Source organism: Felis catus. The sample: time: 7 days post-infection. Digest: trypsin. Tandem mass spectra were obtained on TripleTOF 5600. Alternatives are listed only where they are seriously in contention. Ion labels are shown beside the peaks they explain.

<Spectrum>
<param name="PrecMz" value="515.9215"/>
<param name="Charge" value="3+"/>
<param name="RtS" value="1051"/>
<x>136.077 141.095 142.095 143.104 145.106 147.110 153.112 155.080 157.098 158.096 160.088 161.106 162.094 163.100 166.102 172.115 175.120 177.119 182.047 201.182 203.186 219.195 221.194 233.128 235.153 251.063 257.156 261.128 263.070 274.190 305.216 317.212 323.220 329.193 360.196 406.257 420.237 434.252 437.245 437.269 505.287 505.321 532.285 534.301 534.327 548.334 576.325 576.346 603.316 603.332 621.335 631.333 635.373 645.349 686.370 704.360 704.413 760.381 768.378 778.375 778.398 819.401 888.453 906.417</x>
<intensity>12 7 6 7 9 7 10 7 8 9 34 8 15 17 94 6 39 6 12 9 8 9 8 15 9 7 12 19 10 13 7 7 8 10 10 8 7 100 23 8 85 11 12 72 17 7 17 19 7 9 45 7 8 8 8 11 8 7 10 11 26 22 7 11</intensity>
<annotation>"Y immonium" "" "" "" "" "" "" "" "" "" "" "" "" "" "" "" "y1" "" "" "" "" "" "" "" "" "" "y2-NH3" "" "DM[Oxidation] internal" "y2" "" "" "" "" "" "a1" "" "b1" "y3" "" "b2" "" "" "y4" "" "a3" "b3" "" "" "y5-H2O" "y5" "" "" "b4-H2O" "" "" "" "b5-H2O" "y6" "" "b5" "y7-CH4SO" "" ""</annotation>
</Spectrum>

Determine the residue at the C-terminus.
That is arginine (R).

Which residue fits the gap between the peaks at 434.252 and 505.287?
Measured gap 71.035 versus residue mass 71.037: a match to alanine (A).

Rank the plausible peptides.
  [iTRAQ8plex]-EAASDM[Oxidation]SPYVR, 0.99

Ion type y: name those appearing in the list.
y1, y2, y3, y4, y5 and y6.

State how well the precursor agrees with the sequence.
The m/z calculates to 515.9222, so the error is -1.4 ppm.

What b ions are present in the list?
b1, b2, b3 and b5.